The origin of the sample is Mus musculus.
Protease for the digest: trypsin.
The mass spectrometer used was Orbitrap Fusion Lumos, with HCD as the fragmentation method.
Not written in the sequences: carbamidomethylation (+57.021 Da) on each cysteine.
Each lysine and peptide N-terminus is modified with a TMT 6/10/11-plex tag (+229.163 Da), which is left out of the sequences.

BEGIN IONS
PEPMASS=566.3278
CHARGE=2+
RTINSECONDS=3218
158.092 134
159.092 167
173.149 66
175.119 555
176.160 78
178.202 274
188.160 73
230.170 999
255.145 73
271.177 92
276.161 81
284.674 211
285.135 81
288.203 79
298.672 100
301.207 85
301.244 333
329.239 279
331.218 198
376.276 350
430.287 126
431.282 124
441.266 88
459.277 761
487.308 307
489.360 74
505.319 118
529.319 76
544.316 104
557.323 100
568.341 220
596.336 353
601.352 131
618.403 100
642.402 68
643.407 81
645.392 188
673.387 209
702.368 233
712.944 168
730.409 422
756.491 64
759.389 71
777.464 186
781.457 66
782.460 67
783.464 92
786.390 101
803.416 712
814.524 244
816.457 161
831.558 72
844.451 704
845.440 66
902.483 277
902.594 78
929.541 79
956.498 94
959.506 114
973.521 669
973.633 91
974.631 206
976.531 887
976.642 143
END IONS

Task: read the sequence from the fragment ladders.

For precursor m/z 566.3278 and charge 2+: neutral mass 1130.641 Da.

y series, reading in from the C-terminus, initial value water plus a proton (19.018):
y1 175.119: +156.101 = R
y2 288.203: +113.084 = L/I
y ion 702.368: +414.165 = an unread stretch
y ion 803.416: +101.048 = T
From the final y ion to the whole peptide (MH+): 328.23 = V with the terminal +229.16

b ions read from the N-terminal end; the starting point is a proton (1.007):
b1 329.239: +328.232 = V with the terminal +229.16
b2 430.287: +101.048 = T
b3 487.308: +57.021 = G
b4 673.387: +186.079 = W
b5 730.409: +57.022 = G
b6 844.451: +114.042 = N
Step from the final b ion to the whole peptide (MH+ - H2O): 269.19 = a gap that could be L/I + R

Matched peptide: VTGWGNLR. Calculated mass: 1130.640 Da. Telling L from I takes more than these masses.

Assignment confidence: 99%
Annotation:
mz,ion
175.119,y1
288.203,y2
702.368,y6
803.416,y7
329.239,b1
430.287,b2
487.308,b3
673.387,b4
730.409,b5
844.451,b6
158.092,y1-NH3
271.177,y2-NH3
786.390,y7-NH3
301.244,a1
645.392,a4
816.457,a6
557.323,prec-H2O^2
159.092,W immonium
230.170,intact tag